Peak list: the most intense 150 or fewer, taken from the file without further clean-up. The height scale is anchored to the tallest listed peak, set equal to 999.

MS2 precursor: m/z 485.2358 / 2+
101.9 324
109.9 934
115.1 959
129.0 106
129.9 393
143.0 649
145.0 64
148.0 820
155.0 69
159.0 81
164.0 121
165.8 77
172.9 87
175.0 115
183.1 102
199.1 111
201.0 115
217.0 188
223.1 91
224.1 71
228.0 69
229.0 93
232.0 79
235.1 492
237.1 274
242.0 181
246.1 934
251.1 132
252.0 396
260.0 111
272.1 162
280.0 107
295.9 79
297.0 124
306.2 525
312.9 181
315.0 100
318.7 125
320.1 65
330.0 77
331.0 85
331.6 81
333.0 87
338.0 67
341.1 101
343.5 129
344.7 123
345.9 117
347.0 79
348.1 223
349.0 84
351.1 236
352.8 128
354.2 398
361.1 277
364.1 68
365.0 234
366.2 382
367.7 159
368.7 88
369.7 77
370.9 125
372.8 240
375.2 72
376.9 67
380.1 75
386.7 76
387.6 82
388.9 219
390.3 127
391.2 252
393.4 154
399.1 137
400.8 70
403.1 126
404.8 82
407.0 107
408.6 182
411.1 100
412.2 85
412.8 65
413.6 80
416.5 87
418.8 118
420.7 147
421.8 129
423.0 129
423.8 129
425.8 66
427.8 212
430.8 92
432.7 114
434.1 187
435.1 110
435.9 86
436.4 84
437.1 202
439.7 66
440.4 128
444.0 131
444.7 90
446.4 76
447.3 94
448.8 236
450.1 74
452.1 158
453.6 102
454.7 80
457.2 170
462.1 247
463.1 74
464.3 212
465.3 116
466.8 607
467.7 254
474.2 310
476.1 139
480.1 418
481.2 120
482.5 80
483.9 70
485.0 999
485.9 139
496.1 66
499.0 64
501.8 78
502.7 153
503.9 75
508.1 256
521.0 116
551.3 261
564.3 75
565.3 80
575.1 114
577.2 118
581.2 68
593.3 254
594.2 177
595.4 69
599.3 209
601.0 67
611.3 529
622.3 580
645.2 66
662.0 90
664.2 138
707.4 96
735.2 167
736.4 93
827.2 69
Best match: AAEVHNLSE (confidence 0.99)
Modifications: none; Elemental formula: C40H64N12O16; Explained intensity: 20%; Bonds covered: 7 of 8; Precursor neutral mass: 968.457 Da; Cleavage: one end was not made by the enzyme
What each peak is:
imm(H): 109.9
a2: 115.1
b2: 143.0
y1: 148.0
y2: 235.1
b3: 272.1
y3: 348.1
y4: 462.1
y4 isotope: 463.1
y5-H2O: 581.2
y5: 599.3
b6: 622.3

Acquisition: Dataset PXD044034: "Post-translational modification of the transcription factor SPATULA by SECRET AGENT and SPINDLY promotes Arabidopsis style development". Organism(s): Arabidopsis thaliana. Sample details: material: inflorescence. Digestion: trypsin. Spectra were acquired by HCD fragmentation; the instrument was Orbitrap Fusion. Fragments were measured at unit resolution, so match them within 0.5 m/z.